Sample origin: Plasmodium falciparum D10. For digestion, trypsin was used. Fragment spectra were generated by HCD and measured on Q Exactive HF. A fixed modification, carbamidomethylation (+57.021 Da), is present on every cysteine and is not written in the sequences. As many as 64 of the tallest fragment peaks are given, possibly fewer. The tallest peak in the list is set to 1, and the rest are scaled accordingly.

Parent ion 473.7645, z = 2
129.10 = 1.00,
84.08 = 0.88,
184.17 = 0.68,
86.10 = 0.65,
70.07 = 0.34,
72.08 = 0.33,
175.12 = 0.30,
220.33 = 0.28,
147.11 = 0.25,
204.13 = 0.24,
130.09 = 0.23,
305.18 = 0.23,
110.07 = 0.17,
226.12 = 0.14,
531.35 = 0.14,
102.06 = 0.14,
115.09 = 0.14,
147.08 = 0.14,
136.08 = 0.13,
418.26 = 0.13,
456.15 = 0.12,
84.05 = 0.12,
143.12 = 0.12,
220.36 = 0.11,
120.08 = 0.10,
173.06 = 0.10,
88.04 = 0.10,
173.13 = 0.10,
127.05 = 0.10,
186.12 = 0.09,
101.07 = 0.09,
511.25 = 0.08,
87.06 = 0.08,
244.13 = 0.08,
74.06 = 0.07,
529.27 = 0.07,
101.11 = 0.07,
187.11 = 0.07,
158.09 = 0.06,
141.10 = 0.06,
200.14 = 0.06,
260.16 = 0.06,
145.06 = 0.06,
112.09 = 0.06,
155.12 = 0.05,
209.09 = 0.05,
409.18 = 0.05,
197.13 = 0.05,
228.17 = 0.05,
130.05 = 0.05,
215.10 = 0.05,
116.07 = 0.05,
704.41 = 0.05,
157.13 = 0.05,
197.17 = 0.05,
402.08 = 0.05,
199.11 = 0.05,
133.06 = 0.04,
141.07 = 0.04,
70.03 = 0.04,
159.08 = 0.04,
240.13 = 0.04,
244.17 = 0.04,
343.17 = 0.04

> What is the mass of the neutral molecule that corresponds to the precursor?
Applying (m/z − 1.00728) × 2 yields 945.514 Da.

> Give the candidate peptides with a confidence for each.
GDDKLLTGK 0.99

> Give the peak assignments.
{"74.06": "T immonium", "84.08": "K-NH3 immonium", "86.10": "L/I immonium", "88.04": "D immonium", "101.11": "K immonium", "129.10": "y1-H2O", "130.09": "y1-NH3", "145.06": "a2", "147.11": "y1", "173.06": "b2", "186.12": "y2-H2O", "187.11": "y2-NH3", "204.13": "y2", "305.18": "y3", "418.26": "y4", "511.25": "b5-H2O", "529.27": "b5", "531.35": "y5"}